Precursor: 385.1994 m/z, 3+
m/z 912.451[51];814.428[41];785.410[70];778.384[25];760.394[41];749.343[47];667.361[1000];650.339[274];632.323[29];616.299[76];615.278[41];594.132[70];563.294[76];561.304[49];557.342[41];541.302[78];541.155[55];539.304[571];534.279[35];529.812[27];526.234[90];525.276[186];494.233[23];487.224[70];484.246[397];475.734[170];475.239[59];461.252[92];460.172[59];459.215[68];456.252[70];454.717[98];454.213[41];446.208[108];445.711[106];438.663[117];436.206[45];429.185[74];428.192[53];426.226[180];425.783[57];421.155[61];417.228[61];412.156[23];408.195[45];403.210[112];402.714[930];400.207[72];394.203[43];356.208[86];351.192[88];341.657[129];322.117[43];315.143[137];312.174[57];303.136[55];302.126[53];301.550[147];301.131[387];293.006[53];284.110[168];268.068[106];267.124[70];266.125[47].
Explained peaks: 312.174 = y2 +HR | 426.226 = y4 +GG | 539.304 = y5 +I | 667.361 = y6 +Q | 402.714 = y7++ +H | 484.246 = y8++ +Y | 487.224 = b4 | 615.278 = b5 +Q | 785.410 = b7 +IG | 650.339 = y6-NH3 | 394.203 = y7-NH3++ | 475.734 = y8-NH3++ | 525.276 = y9-NH3++ | 266.125 = int. HQ | 301.131 = int. YH | 429.185 = int. YHQ
Interpretation: SVYHQIGGHR (prob. 99%)
Modifications: none | Molecular formula: C50H76N18O14 | Share of listed intensity explained: 57% | Cleavages seen: 7 of 9 | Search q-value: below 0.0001 | Neutral mass: 1152.576 Da | Stretches of unproven order: S1-V2, H9-R10

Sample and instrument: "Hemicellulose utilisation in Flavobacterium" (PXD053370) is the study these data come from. Species sampled: Flavobacterium sp. F52. Experimental condition: strain: DSM2064 (UW101); material: whole cells; medium: minimal A medium with xyloglucan. Digest: trypsin. MS instrument: Orbitrap Fusion.